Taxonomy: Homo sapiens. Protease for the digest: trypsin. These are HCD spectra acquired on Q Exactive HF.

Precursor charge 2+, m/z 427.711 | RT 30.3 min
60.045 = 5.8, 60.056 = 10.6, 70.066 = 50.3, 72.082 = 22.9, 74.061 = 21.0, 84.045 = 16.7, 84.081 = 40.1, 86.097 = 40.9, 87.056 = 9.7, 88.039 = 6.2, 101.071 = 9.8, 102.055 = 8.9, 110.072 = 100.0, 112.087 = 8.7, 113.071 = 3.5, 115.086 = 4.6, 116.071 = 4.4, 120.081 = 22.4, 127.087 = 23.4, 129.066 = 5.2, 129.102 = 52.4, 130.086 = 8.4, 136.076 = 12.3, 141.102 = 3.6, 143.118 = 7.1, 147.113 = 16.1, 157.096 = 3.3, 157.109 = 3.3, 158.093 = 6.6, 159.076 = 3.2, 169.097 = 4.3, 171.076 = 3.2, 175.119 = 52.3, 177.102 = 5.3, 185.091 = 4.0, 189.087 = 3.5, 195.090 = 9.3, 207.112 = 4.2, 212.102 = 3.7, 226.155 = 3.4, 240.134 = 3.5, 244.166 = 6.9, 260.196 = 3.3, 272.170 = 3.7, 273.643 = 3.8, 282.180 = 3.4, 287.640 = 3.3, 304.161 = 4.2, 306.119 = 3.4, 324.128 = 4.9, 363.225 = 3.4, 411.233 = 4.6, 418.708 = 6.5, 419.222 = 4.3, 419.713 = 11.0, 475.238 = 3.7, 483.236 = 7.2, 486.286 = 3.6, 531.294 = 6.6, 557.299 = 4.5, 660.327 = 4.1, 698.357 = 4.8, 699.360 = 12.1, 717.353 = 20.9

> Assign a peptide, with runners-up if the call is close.
HGELQDR
Confidence: very likely

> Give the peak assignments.
y1 = 175.12, y4 = 531.29, y5 = 660.33, y6 = 717.35, b2 = 195.09, b3 = 324.13, y1-H2O = 157.11, y1-NH3 = 158.09, b3-H2O = 306.12, precursor-H2O(2+) = 418.71, Imm-E-H2O = 84.05, Imm-L/I = 86.10, Imm-D = 88.04, Imm-Q = 101.07, Imm-E = 102.06, Imm-H = 110.07, Imm-R-NH3 = 112.09